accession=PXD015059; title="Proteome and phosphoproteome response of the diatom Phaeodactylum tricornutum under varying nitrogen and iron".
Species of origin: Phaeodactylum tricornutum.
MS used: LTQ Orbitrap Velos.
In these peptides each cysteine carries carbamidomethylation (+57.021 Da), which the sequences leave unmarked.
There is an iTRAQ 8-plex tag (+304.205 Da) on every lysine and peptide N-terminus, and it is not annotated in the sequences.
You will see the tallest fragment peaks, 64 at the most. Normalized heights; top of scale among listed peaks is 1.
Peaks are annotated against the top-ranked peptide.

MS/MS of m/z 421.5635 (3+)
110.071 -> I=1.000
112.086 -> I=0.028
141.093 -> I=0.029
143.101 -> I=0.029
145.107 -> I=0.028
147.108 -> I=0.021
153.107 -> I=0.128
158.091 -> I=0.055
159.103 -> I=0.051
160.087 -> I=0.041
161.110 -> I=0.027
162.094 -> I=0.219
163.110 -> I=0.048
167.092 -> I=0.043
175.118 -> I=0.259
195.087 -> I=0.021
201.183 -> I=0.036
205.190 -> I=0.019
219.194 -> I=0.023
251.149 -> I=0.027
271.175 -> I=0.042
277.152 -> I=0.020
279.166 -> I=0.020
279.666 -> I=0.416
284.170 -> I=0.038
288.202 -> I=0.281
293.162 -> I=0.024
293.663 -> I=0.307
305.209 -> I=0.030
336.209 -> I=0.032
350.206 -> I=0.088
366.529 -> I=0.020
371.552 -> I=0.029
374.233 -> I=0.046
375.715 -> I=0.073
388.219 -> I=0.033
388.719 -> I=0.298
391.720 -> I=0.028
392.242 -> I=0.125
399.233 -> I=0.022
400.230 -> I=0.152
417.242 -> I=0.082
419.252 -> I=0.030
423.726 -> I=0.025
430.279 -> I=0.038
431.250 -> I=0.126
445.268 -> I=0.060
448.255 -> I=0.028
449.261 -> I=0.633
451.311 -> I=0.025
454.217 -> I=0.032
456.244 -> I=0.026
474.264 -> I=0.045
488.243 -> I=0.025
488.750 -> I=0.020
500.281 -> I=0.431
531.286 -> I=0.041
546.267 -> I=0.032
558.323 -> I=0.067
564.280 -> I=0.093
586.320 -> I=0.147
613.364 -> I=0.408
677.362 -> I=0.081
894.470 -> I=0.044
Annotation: y1 at 175.118 | y2 at 288.202 | y3 at 417.242 | y4 at 564.280 | y5 at 677.362 | b1 at 392.242 | b2 at 449.261 | b3 at 586.320 | b3^2 at 293.663 | b4^2 at 350.206 | b5^2 at 423.726 | b6^2 at 488.243 | y1-NH3 at 158.091 | y2-NH3 at 271.175 | y3-H2O at 399.233 | y4-CH4SO at 500.281 | y4-H2O at 546.267 | y5-CH4SO at 613.364 | b2-H2O at 431.250 | a3 at 558.323 | precursor-CH4SO^3 at 400.230 | GH-CO internal at 167.092 | GH internal at 195.087 | HL internal at 251.149 | Imm-H at 110.071 | Imm-R-NH3 at 112.086 | intact tag at 305.209 | b6^2 M+1 at 488.750
Best hit: SGHLM[+15.9949]ELR
Reliability: confident
Mods: oxidation on M5; Calculated mass: 1261.6756 Da; Error: -5.4 ppm; Share of listed intensity explained: 68%; Backbone bonds with an ion: 7 of 7; Observed mass: 1261.669 Da